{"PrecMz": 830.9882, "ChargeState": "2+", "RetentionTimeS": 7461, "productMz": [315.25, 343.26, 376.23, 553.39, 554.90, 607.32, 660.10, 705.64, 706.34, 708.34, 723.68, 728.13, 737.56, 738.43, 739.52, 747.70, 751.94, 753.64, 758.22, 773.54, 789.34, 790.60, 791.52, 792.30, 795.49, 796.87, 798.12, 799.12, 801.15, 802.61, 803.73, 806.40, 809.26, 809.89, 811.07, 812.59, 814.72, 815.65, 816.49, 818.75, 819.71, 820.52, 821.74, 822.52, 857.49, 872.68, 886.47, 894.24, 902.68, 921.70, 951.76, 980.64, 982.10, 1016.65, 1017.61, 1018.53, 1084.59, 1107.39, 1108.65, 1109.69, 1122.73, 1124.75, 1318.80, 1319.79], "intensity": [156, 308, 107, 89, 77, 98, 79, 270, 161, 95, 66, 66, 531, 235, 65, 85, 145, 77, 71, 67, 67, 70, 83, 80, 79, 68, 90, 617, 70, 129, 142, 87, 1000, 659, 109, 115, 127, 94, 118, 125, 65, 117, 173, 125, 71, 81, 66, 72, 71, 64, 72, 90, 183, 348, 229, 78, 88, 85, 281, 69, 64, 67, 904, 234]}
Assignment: [TMT6plex]-IPLPTAMTSGSK[TMT6plex]
Est. probability: 99%
Elemental formula: C68[13C]8H131N15[15N]2O21S | Precursor mass error: -1.0 ppm | Bonds covered: 5 of 11 | Precursor neutral mass: 1659.962 Da | Order taken from the database: P2-L3, P4-M7, S9-S11
Peak assignments: y11 (1318.80), b1 (343.26), y9 (1108.65), y11 13C (1319.79), a1 (315.25), y1 (376.23), y4 (607.32), y5 (708.34), b3 (553.39), y11++ (660.10), y9++ (554.90), y9 13C (1109.69), a5 (723.68)

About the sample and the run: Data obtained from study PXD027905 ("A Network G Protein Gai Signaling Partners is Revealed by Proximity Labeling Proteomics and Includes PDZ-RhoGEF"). Species sampled: Homo sapiens. The protease here was trypsin. Instrument: Orbitrap Fusion, CID. Fragment tolerance: 0.5 m/z.